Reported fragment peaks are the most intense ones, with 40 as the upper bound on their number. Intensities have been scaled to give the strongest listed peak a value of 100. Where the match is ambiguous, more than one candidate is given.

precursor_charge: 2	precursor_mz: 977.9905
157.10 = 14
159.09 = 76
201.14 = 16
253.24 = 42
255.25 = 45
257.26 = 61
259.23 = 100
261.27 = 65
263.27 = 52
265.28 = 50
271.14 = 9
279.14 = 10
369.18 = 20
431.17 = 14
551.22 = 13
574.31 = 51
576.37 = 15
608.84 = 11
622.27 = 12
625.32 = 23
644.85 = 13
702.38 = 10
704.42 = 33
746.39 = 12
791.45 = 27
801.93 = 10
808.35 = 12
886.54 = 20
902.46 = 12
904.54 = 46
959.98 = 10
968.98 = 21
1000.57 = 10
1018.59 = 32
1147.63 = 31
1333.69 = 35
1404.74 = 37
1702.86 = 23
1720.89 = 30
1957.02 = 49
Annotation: 551.22: y5, 622.27: y6 +A, 808.35: y7 +W, 576.37: b3 +[TMTpro]-SAL, 704.42: b4 +Q, 791.45: b5 +S, 904.54: b6 +I, 1018.59: b7 +N, 1147.63: b8 +E, 1333.69: b9 +W, 1404.74: b10 +A, 1720.89: b13 +SQT, 886.54: b6-H2O, 1000.57: b7-H2O, 1702.86: b13-H2O, 968.98: precursor-H2O++, 159.09: imm W
Rank 1: [TMTpro]-SALQSINEWASQTTD
Confidence: 0.99
Could also be: none in contention
Mods: a TMTpro tag on the N-terminus
Molecular formula: C77[13C]7H132N20[15N]2O31
Theoretical neutral mass: 1953.9604 Da
Mass error: +3.1 ppm
Backbone bonds with an ion: 9 of 14
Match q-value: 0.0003
Observed mass: 1953.966 Da
Peptide ends: one end was not made by the enzyme
Stretches of unproven order: S1-L3, S11-T13, T14-D15

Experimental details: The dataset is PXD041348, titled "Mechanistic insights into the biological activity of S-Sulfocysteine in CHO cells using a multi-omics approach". Sample: Cricetulus griseus. The sample: run type: fraction series; strain: CHO-K1 GS; material: cells; extract: tryptic peptides, high pH reversed-phase fraction; fraction: fraction 2. The enzyme used for digestion was trypsin. Instrument used: timsTOF Pro.